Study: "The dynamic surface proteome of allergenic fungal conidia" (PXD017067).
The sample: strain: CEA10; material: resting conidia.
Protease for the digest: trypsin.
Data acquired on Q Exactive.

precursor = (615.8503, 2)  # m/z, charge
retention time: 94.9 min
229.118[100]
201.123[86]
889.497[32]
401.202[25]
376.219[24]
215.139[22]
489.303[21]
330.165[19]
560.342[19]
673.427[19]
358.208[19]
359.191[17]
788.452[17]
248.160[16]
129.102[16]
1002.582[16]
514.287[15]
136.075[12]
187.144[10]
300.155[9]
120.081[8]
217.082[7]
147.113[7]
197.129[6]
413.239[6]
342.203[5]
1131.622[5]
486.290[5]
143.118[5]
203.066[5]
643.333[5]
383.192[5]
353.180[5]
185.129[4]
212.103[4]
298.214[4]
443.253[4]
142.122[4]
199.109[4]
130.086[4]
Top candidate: VEITDLAIQTK
How sure: almost certain, 99%
Alternative assignments: none
Chemical formula: C54H95N13O19
Precursor mass error: -0.5 ppm
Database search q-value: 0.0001
From protein: Exo-beta-1,3-glucanase Exg0 (AFUA_1G14450, E9R226)
Order taken from the database: none
Labelled peaks:
y1	147.113
y2	248.160
y3	376.219
y4	489.303
y5	560.342
y6	673.427
y7	788.452
y8	889.497
y9	1002.582
y10	1131.622
b2	229.118
b3	342.203
b4	443.253
y1-18	129.102
y1-17	130.086
y3-18	358.208
y3-17	359.191
a2	201.123
int LA	185.129
int IT-28	187.144
int IT-18	197.129
int IT	215.139
int TD	217.082
int LAI	298.214
int DLA	300.155
int ITD	330.165
int TDLA	401.202
int DLAI	413.239